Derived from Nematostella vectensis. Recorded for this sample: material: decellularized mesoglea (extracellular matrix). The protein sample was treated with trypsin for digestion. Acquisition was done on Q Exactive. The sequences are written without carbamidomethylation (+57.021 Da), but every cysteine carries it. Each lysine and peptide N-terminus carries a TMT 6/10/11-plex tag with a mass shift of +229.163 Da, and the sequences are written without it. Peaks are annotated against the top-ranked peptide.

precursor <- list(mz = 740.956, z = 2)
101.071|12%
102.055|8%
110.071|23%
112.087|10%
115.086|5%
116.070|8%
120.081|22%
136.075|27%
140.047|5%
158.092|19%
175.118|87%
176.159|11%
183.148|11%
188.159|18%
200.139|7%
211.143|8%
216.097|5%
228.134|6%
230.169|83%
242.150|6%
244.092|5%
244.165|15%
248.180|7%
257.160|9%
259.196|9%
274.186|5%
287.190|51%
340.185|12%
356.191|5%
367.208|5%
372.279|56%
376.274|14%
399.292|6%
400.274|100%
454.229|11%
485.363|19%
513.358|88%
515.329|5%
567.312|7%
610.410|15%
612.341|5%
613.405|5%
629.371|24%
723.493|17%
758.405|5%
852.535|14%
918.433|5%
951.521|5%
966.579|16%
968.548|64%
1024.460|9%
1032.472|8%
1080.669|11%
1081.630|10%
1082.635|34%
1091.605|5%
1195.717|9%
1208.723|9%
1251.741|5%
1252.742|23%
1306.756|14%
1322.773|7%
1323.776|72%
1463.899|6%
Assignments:
175.12	y1
274.19	y2
515.33	y4
629.37	y5
758.41	y6
968.55	y8
1081.63	y9
287.19	b1
400.27	b2
513.36	b3
610.41	b4
723.49	b5
852.54	b6
966.58	b7
158.09	y1-NH3
257.16	y2-NH3
612.34	y5-NH3
951.52	y8-NH3
259.20	a1
372.28	a2
485.36	a3
183.15	int(IP-CO)
200.14	int(NL-CO)
211.14	int(IP)
216.10	int(EN-CO)
228.13	int(NL)
242.15	int(LQ)
244.09	int(EN)
340.19	int(PLE)
356.19	int(NLQ)
454.23	int(PLEN)
567.31	int(PLENL)
101.07	immonium Q
102.06	immonium E
112.09	immonium R-NH3
230.17	cleaved tag
Best match: GIIPLENLQVR (prob. 99%)
Molecular formula: C64[13C]4H118N17[15N]O18 | Monoisotopic mass: 1479.8976 Da | Bonds covered: 9 of 10 | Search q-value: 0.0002 | Measured neutral mass: 1479.897 Da